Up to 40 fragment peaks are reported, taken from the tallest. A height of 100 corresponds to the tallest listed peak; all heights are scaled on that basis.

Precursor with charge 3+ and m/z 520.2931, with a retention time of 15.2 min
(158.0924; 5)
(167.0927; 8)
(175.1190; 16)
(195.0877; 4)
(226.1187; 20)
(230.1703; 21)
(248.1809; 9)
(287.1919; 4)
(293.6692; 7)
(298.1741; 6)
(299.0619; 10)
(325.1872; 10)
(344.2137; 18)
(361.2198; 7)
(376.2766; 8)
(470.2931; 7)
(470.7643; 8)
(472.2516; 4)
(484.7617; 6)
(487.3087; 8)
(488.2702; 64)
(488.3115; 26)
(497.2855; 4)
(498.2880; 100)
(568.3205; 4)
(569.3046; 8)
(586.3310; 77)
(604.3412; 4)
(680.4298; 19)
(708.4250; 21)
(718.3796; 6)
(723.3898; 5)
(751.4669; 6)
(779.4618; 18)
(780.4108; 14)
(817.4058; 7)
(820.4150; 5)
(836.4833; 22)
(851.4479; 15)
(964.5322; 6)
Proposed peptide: (+229.16)-GGPGPLAGHPQVSR - almost certain, 99%
Mods: a TMT 6/10/11-plex tag on the N-terminus | Theoretical neutral mass: 1557.8579 Da | Precursor error: -0.3 ppm | Intensity explained: 72% | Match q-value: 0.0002 | Species: Rattus norvegicus | Measured neutral mass: 1557.857 Da
Annotated peaks: {"b4+": 498.2880, "y5+": 586.3310, "b8+": 836.4833, "b6+": 708.4250, "cleaved tag": 230.1703, "int PQ": 226.1187, "a6+": 680.4298, "b7+": 779.4618, "b2+": 344.2137, "y1+": 175.1190, "y8+": 851.4479, "y7+": 780.4108, "int PQV": 325.1872, "int GH-CO": 167.0927, "y5-NH3+": 569.3046, "a4+": 470.2931, "y5++": 293.6692, "y3+": 361.2198, "a7+": 751.4669, "y9+": 964.5322, "y1-NH3+": 158.0924, "y6+": 723.3898, "b1+": 287.1919, "int GH": 195.0877, "y4-NH3+": 472.2516, "y5-H2O+": 568.3205}

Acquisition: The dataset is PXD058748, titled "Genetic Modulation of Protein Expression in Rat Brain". The sample under study is from Rattus norvegicus. Experimental condition: material: whole brain. Enzyme: trypsin. The instrument in this experiment was Orbitrap Fusion; ions were fragmented by HCD.